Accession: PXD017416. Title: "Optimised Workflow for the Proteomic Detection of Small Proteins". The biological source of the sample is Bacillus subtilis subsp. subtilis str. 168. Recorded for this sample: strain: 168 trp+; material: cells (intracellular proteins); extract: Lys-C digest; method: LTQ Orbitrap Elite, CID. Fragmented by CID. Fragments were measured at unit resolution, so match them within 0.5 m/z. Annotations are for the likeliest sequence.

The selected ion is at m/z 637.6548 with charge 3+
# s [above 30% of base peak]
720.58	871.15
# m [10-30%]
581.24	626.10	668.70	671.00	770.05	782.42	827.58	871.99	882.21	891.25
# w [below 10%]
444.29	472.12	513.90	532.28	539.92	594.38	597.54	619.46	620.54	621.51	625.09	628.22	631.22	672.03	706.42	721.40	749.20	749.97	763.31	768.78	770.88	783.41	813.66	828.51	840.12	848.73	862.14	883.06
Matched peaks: 532.28 (y(4)), 539.92 (y(9)++), 597.54 (y(10)++ +D), 671.00 (y(11)++ +F), 720.58 (y(12)++ +V), 770.05 (y(13)++ +V), 827.58 (y(14)++ +D), 871.15 (y(15)++ +S), 581.24 (y(15)+++), 472.12 (b(5)), 625.09 (b(12)-H2O++)
First choice: GISDVVFDRGGYLYHGR [99%]
Formula: C86H127N25O25
Precursor mass error: -0.5 ppm
Share of listed intensity explained: 55%
Bond coverage: 8 of 16
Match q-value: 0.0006
Protein match: Large ribosomal subunit protein uL18 (rplR, P46899)
Protein's organism: Bacillus subtilis
Neutral mass: 1909.943 Da
Residues whose order the peaks leave open: G1-I2, R9-L13, Y14-R17